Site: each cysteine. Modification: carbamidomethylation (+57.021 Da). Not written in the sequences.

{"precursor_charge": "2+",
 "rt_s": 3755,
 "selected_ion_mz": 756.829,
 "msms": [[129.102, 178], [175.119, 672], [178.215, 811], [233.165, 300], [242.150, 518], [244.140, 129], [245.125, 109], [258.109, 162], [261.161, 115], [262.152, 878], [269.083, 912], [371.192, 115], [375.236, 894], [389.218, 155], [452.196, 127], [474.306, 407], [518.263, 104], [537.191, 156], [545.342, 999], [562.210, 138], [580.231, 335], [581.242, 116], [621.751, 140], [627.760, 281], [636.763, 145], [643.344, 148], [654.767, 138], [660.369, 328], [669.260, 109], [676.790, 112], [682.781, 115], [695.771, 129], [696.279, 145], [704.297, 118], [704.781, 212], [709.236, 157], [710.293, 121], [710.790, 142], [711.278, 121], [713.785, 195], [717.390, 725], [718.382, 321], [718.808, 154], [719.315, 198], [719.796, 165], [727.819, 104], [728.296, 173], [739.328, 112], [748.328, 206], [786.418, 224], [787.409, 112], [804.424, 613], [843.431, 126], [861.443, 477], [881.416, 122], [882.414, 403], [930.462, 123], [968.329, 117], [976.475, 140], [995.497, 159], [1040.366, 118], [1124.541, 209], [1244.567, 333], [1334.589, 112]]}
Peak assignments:
175.12: y1
242.15: b2
244.14: y2-18
245.13: y2-17
262.15: y2
375.24: y3
474.31: y4
537.19: b4
545.34: y5
643.34: y6-17
660.37: y6
709.24: b6
717.39: y7
786.42: y8-18
804.42: y8
843.43: y9-18
861.44: y9
968.33: b9
976.48: y10
Interpretation: IQIEDGSGDAVLSR with an iron(III) ion in place of three protons (+52.911 Da) (unlocalised)
ID confidence: 0.90

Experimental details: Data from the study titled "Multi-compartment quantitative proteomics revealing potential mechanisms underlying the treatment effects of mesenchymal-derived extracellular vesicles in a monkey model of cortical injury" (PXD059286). The sample material stems from Macaca mulatta. Sample conditions: material: depleted plasma; health: cortical injury of primary motor cortex; time: 14 days after injury (before second infusion). Protease: trypsin. Acquisition: HCD on Orbitrap Fusion Lumos.